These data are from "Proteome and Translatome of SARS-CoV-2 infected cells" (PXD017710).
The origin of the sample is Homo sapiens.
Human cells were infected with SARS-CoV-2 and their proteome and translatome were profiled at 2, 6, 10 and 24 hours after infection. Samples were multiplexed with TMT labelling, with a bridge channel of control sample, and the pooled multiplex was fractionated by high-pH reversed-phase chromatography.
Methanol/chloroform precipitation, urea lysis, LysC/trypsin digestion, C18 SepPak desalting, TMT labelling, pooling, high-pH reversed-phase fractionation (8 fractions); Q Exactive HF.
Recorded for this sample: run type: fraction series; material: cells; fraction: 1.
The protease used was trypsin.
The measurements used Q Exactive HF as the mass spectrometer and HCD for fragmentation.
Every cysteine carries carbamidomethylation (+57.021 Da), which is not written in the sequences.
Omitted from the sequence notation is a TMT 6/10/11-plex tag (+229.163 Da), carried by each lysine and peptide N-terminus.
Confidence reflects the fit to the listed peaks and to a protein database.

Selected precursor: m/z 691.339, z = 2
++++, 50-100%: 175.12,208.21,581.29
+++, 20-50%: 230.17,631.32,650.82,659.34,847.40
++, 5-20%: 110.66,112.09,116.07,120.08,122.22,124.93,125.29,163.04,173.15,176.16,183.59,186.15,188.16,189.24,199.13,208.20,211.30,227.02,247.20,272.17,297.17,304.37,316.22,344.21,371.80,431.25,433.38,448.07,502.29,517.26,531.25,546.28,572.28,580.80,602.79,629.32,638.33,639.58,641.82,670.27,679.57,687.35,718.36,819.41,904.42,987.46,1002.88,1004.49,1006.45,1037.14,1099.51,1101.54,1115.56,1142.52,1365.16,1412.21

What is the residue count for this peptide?
The peptide has 10 residues.

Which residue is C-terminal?
Arginine, symbol R.

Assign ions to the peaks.
y1 +R 175.12
b1 +N 344.21
b2 +S 431.25
b3 +A 502.29
b4 +E 631.32
b5 +S 718.36
b6 +E 847.40
b7 +G 904.42
y6-CH4SO 687.35
b8-CH4SO 987.46
a1 316.22
a6 819.41
parent-CH4SO++ 659.34
Imm-R-NH3 112.09
tag ion 230.17

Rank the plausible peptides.
NSAESEGM[Oxidation]RR
Estimated probability: 99%

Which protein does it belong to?
Xaa-Pro aminopeptidase 1 (XPNPEP1, Q9NQW7), residues 323 to 332.